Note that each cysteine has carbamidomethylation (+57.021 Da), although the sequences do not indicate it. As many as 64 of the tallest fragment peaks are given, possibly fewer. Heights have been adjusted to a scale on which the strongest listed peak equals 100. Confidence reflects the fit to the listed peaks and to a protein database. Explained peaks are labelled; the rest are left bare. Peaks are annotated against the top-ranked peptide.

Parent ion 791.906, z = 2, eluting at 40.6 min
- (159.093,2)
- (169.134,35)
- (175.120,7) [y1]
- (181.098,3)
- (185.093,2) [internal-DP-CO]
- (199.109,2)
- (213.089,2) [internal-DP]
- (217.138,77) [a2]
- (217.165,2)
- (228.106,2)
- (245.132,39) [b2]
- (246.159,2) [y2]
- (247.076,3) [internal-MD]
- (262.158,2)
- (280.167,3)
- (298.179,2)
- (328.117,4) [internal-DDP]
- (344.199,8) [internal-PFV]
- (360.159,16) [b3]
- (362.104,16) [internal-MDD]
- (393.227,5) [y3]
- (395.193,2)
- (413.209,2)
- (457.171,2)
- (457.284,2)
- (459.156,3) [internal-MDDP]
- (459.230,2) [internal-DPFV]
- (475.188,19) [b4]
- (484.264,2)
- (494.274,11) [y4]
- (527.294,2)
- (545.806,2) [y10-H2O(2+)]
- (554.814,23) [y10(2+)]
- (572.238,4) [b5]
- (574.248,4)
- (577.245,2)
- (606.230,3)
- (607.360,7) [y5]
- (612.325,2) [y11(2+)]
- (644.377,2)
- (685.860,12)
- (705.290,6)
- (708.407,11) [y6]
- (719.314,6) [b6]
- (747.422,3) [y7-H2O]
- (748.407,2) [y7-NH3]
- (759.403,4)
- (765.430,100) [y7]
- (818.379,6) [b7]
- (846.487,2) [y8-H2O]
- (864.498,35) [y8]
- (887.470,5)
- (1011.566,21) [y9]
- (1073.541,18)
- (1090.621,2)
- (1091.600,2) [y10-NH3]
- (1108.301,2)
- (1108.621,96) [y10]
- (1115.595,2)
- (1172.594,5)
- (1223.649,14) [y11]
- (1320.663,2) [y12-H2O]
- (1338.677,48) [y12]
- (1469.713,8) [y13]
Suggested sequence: IMDDPFVGTITFAR - confident, 99%
Elemental formula: C72H111N17O21S; Theoretical neutral mass: 1581.7861 Da; Matched intensity: 82%; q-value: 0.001; Residues the ladder does not order: none

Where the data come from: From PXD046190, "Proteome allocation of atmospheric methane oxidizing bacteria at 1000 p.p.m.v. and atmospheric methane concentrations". The study covers Methylocystis rosea SV97 and Methylocapsa palsarum. Experimental condition: strain: MG08; material: cells from filter culture. The protease used was trypsin. How were the spectra acquired? On Orbitrap Exploris 480, using HCD.